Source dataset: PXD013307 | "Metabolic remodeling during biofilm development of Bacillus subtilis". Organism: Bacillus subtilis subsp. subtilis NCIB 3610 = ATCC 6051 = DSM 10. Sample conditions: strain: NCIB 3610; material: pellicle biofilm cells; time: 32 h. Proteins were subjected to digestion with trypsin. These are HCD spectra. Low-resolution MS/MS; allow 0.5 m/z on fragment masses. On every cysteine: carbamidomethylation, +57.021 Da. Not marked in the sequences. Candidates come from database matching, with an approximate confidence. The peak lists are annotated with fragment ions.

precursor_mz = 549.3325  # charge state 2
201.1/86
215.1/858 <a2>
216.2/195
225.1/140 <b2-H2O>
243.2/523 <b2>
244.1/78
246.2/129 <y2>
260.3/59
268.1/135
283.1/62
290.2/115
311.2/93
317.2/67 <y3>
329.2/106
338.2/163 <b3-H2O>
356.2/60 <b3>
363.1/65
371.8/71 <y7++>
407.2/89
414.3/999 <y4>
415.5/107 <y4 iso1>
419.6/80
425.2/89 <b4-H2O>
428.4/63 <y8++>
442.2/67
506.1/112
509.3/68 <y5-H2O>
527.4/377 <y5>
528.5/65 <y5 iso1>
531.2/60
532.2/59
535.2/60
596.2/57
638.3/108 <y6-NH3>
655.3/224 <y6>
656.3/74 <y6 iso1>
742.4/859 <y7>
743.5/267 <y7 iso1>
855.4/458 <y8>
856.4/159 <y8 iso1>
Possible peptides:
1) ELLSQLPAVK | 99%
Modifications: none
Molecular formula: C50H88N12O15
Protein match: Anti-sigma-X factor RsiX (rsiX, P35166)
Protein positions: 13-22
Taxon: Bacillus subtilis
Neutral mass: 1096.650 Da
Order not fixed by the main ion series: E1-L2, V9-K10